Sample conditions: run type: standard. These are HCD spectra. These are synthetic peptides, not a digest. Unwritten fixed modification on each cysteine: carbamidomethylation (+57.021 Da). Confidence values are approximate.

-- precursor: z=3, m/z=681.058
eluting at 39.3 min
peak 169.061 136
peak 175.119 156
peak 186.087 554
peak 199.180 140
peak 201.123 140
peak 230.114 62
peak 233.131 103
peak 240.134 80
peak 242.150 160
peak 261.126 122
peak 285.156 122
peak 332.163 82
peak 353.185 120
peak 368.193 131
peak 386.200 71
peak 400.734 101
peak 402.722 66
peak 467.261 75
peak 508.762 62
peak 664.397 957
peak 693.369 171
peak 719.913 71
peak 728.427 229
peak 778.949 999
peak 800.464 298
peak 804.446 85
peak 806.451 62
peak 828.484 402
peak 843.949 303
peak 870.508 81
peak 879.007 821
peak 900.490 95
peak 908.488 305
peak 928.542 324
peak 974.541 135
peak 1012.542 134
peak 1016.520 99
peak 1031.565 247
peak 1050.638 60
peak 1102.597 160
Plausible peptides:
- GQVTVTQPYPLAARSLALR | 90%
Modified residues: none | Calculated monoisotopic mass: 2040.1480 Da | Explained intensity: 62% | Cleavages seen: 7 of 18 | Observed mass: 2040.152 Da | Stretches of unproven order: G1-Q2, P8-L18
Assignments: b(2)-NH3 169.061 | y(1) 175.119 | b(2) 186.087 | internal-VT 201.123 | internal-TQ 230.114 | b(3) 285.156 | b(4)-H2O 368.193 | b(4) 386.200 | b(5)-H2O 467.261 | y(12) 2+ 664.397 | y(13)-NH3 2+ 719.913 | y(13) 2+ 728.427 | y(14) 2+ 778.949 | y(15) 2+ 828.484 | y(16) 2+ 879.007 | y(17) 2+ 928.542 | y(10)-NH3 1050.638